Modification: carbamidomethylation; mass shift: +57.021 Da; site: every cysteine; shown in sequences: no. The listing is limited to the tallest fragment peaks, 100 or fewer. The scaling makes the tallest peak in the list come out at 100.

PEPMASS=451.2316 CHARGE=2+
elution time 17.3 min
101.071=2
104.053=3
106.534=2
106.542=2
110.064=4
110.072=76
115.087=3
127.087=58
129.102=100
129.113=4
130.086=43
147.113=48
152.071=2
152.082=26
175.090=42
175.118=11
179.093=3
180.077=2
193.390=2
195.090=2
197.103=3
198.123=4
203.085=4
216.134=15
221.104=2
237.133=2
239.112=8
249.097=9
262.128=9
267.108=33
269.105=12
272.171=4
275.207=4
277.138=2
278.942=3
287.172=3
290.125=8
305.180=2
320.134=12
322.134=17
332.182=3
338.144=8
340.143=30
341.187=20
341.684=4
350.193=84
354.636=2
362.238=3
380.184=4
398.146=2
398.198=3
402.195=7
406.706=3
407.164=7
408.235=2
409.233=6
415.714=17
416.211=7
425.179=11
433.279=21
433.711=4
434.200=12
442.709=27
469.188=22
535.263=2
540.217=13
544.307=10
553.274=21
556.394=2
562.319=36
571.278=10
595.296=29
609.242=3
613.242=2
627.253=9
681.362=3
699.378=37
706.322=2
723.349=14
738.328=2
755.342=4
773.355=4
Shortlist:
1. AMHEASKK (confidence 99%)
PTMs: none
Formula: C37H64N12O12S
Precursor mass error: -0.1 ppm
Backbone bonds with an ion: 7 of 7
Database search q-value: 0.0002
Protein match: Myc box-dependent-interacting protein 1 (BIN1, O00499)
Position in protein: 74-81
Organism: Homo sapiens
Observed mass: 900.449 Da
Ions assigned:
mz,ion
104.053,M immonium
110.072,H immonium
129.102,y1-H2O
130.086,y1-NH3
147.113,y1
175.090,a2
198.123,internal SK-H2O
203.085,b2
216.134,internal SK
239.112,internal HE-CO
249.097,internal HE-H2O
267.108,internal HE
269.105,internal MH
275.207,y2
287.172,internal ASK
320.134,internal HEA-H2O
322.134,b3-H2O
338.144,internal HEA
340.143,b3
341.187,y6-H2O++
341.684,y6-NH3++
350.193,y6++
362.238,y3
398.146,internal MHE
406.706,y7-H2O++
415.714,y7++
416.211,internal EASK
425.179,internal HEAS
433.279,y4
469.188,b4
540.217,b5
544.307,y5-H2O
562.319,y5
609.242,b6-H2O
627.253,b6
681.362,y6-H2O
699.378,y6
738.328,b7-NH3
755.342,b7

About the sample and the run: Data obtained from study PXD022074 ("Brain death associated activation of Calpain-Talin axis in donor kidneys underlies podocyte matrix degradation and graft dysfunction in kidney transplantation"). The sample derives from Homo sapiens. Experimental condition: run type: fraction series; material: kidney cortex biopsy, pooled; fraction: gel slice 12. The proteins were cleaved with trypsin. Instrument | Q Exactive HF.